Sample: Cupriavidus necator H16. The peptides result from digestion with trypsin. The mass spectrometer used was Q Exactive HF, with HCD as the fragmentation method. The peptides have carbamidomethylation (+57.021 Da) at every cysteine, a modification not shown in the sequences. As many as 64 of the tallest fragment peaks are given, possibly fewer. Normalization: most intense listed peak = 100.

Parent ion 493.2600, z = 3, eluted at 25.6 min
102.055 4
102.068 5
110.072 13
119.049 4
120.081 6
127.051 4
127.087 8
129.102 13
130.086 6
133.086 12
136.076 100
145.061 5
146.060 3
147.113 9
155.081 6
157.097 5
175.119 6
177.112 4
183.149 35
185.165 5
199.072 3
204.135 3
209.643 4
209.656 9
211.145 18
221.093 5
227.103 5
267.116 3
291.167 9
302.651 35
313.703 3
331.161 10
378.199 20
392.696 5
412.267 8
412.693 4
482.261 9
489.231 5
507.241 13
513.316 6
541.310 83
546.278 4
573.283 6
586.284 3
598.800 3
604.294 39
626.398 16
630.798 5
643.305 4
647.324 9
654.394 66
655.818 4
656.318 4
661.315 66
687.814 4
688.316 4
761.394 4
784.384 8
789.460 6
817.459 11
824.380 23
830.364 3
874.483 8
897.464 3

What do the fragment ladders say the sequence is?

Neutral precursor mass: 1476.758 Da, from m/z 493.2600 at charge 3+.

From a start of water plus a proton (19.018), the y ions read from the C-terminal end:
y1 147.113: +128.095 = K
y2 204.135: +57.022 = G
y3 291.167: +87.032 = S
y4 378.199: +87.032 = S
y5 507.241: +129.042 = E
y6 604.294: +97.053 = P
y7 661.315: +57.021 = G
y8 824.380: +163.065 = Y
Subtract the last y ion from the whole peptide (MH+): 653.39 = a gap, left open

b ladder, read from the N-terminal end, beginning with a proton (1.007):
b(n) 412.267: +411.260 = a gap, left open
b(n) 541.310: +129.043 = E
b(n) 654.394: +113.084 = L/I
b(n) 817.459: +163.065 = Y
b(n) 874.483: +57.024 = G

Combined: [411.260 Da]ELYGPESSGK. These steps give only the mass of each gap. Mass does not tell L from I, so L stands for either.

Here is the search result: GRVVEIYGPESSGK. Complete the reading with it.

GRVV weighs 411.259, for the gap of 411.260.
Its calculated mass is 1476.757 Da, and the precursor gives 1476.758.

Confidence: confident
Peak assignments:
ion	m/z
immonium E	102.055
internal SG-H2O	127.051
internal GP-CO	127.087
y1-H2O	129.102
y1-NH3	130.086
immonium Y	136.076
internal SG	145.061
y1	147.113
internal GP	155.081
y2	204.135
internal YG	221.093
internal PE	227.103
y3	291.167
y6++	302.651
y7++	331.161
y4	378.199
b4	412.267
y8++	412.693
y5-H2O	489.231
y5	507.241
a5	513.316
b5	541.310
y6-H2O	586.284
y6	604.294
a6	626.398
y7-H2O	643.305
b6	654.394
y7	661.315
a7	789.460
b7	817.459
y8	824.380
b8	874.483